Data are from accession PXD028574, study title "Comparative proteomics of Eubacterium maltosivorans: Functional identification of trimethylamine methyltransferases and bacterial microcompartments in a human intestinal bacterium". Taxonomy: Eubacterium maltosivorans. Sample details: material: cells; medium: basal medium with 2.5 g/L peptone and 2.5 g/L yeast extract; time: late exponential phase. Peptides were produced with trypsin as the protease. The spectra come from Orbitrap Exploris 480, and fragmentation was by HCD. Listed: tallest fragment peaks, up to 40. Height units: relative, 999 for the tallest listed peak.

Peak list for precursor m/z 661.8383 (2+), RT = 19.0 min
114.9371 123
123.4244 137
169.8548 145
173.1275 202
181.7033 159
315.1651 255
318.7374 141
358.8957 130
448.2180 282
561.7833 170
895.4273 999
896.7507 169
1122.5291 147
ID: SLNLPHEDELR (0.90)
Modifications: none
Elemental formula: C56H91N17O20
Monoisotopic mass: 1321.6626 Da
Error: -0.4 ppm
Matched intensity: 62%
Protein: Thioredoxin reductase (trxB, A0A4V1GMB9)
Position in protein: 116-126
Measured neutral mass: 1321.662 Da
What each peak is: {"a2": 173.13, "b3": 315.17, "y7 2+": 448.22, "y9 2+": 561.78, "y7": 895.43}